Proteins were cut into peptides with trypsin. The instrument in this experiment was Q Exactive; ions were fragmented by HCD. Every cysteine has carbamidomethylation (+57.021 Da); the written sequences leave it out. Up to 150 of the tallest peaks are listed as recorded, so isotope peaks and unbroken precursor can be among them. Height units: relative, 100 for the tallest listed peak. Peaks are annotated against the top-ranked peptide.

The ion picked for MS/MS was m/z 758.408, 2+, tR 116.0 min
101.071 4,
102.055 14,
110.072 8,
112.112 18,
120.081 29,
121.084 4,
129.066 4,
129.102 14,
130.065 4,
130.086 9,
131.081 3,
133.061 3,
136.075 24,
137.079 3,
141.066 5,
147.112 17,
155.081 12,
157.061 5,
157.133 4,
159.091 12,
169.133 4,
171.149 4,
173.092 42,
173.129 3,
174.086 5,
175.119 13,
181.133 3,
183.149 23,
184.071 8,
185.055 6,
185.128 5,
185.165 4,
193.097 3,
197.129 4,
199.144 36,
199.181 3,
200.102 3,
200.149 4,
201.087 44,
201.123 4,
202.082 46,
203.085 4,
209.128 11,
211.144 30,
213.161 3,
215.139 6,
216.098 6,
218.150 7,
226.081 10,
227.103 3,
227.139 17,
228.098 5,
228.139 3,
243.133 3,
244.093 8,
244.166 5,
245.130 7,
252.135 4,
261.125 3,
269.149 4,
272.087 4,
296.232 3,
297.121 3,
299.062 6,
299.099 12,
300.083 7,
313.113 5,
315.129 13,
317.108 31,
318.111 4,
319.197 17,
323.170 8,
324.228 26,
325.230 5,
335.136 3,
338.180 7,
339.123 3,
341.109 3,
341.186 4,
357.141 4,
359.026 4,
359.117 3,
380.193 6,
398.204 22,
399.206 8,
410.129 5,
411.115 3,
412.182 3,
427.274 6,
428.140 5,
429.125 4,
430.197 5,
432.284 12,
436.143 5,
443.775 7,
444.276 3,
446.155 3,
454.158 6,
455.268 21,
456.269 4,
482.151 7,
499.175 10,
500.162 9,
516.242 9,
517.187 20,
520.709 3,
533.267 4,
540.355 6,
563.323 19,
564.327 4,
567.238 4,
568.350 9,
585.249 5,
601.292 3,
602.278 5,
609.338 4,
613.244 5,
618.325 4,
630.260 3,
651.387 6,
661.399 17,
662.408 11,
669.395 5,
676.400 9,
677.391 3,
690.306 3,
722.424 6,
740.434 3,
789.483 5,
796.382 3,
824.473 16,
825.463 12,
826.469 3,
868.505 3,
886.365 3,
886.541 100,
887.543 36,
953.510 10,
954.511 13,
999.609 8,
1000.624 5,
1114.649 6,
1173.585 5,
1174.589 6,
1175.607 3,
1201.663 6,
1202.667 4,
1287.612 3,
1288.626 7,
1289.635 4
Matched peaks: [(886.541, "y8"), (201.087, "b2"), (173.092, "a2"), (887.543, "y8 isotope"), (317.108, "int NSD"), (324.228, "int IPI"), (455.268, "int PIIM"), (517.187, "b5"), (563.323, "y5"), (319.197, "y3"), (147.112, "y1"), (102.055, "imm E"), (129.102, "y1-H2O"), (315.129, "b3"), (299.099, "int NSD-H2O"), (432.284, "y4"), (499.175, "b5-H2O"), (500.162, "b5-NH3"), (676.400, "y6"), (568.350, "int PIIML"), (130.086, "y1-NH3"), (999.609, "y9"), (443.775, "y8++"), (218.150, "y2"), (1114.649, "y10"), (669.395, "int PIIMLT"), (613.244, "b6-NH3"), (789.483, "y7"), (325.230, "int IPI isotope"), (318.111, "int NSD isotope"), (564.327, "y5 isotope"), (456.269, "int PIIM isotope"), (201.123, "y2-NH3"), (444.276, "y8++ isotope"), (297.121, "b3-H2O")]
Likeliest peptide: AENSDIPIIMLTAK
Chance of being right: 0.99
Calculated mass: 1514.8014 Da; Backbone bonds with an ion: 12 of 13; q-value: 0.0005; Measured neutral mass: 1514.801 Da; Stretches of unproven order: A1-E2